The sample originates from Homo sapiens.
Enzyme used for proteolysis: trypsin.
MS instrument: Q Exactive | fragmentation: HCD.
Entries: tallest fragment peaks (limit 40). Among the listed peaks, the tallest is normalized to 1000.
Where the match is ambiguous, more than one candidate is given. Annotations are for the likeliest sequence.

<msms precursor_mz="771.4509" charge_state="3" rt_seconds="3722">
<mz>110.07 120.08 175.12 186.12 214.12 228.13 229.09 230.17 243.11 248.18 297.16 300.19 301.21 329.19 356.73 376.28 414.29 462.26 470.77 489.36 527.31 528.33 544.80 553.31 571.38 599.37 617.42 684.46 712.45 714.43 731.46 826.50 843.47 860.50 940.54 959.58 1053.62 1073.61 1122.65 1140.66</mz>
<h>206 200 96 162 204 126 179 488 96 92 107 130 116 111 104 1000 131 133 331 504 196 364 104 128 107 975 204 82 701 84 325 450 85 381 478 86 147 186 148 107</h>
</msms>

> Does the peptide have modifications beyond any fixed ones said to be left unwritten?
Yes, list a TMT 6/10/11-plex tag on the N-terminus and a TMT 6/10/11-plex tag on K17.

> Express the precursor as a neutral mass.
2311.331 Da [(m/z − 1.00728) × 3].

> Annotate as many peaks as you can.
[(186.12, "internal-VN-CO"), (214.12, "internal-VN"), (228.13, "internal-LN"), (229.09, "internal-NN"), (230.17, "cleaved tag"), (243.11, "internal-NQ"), (300.19, "internal-LSV"), (301.21, "b1"), (376.28, "y1"), (414.29, "b2"), (489.36, "y2"), (528.33, "b3"), (571.38, "a4"), (599.37, "b4"), (617.42, "y3"), (684.46, "a5"), (712.45, "b5"), (714.43, "y4-NH3"), (731.46, "y4"), (826.50, "b6"), (843.47, "y5-NH3"), (860.50, "y5"), (940.54, "b7"), (1053.62, "b8"), (1073.61, "y7"), (1122.65, "b9-H2O"), (1140.66, "b9")]

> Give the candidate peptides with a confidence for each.
[TMT6plex]-ALNALNNLSVNVENQIK[TMT6plex]
Conf.: confident

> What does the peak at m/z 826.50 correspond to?
You are looking at b6 at m/z 826.50, which corresponds to the first 6 residues (ALNALN), charge 1+.

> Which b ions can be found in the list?
b1, b2, b3, b4, b5, b6, b7, b8 and b9.